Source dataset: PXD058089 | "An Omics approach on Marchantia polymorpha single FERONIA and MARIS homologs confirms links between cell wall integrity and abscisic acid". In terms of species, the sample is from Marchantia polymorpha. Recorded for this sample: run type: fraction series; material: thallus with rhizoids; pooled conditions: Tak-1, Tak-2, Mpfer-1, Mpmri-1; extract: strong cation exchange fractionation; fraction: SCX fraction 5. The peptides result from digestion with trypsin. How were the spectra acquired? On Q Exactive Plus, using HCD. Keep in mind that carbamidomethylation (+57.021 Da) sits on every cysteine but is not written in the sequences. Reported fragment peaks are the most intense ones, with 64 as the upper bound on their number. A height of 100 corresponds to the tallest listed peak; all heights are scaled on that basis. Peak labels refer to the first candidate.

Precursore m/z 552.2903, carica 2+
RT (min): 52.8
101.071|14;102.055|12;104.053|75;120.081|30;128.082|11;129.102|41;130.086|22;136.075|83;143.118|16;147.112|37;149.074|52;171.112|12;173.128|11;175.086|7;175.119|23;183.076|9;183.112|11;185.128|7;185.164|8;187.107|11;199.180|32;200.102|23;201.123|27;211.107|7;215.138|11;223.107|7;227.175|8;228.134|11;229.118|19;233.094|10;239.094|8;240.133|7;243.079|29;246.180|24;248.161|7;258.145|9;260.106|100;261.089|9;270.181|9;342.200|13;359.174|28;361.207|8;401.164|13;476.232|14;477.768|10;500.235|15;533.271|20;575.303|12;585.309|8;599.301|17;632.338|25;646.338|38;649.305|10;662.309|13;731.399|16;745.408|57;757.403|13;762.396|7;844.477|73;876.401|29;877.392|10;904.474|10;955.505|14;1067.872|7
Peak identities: {"147.112": "y1", "246.180": "y2", "361.207": "y3", "476.232": "y4", "575.303": "y5", "646.338": "y6", "745.408": "y7", "844.477": "y8", "260.106": "b2", "359.174": "b3", "129.102": "y1-H2O", "130.086": "y1-NH3", "955.505": "y9-NH3", "477.768": "y9-H2O²⁺", "243.079": "b2-NH3", "143.118": "internal-VA-CO", "171.112": "internal-VA", "228.134": "internal-QV", "270.181": "internal-VVA", "401.164": "internal-AVDD", "101.071": "Q immonium", "104.053": "M immonium"}
What it could be: {"MQVVAVDDVK": "near certain, 99%"}
PTMs: none; Formula: C47H82N12O16S; Calculated mass: 1102.5692 Da; Bond coverage: 8 of 9; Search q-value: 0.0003; Protein: Bet v I/Major latex protein domain-containing protein (AXG93_815s1110, A0A176W055); Position in protein: 101-110; Neutral mass: 1102.566 Da